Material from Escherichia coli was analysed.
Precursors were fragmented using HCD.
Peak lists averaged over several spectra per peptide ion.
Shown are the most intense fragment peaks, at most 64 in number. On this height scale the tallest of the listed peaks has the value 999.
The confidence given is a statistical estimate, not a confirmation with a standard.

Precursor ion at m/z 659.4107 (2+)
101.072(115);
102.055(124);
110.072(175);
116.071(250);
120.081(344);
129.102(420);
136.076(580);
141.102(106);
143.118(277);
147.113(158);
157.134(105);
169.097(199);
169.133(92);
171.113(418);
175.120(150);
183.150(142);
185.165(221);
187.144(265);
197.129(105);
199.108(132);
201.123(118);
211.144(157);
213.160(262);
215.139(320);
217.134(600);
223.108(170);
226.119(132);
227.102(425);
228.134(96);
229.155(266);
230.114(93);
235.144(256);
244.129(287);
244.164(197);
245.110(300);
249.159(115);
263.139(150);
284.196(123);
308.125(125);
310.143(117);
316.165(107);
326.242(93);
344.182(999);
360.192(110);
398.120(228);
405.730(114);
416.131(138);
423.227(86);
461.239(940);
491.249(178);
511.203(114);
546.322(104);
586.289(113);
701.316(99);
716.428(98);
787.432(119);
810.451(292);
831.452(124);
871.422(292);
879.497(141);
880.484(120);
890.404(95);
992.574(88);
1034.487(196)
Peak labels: y1 at 147.113, y6 at 546.322, y8 at 716.428, y9 at 879.497, y10 at 992.574, b2 at 213.160, b3 at 326.242, y1-H2O at 129.102, a2 at 185.165, immonium Y at 136.076
Suggested sequence: VIILYAVGTGAIK (0.90)
PTMs: none; Calculated mass: 1316.8068 Da; Matched intensity: 16%; Protein match: Protein translocase subunit SecD (secD, P0AG90); Residues: 564-576; Protein's organism: Escherichia coli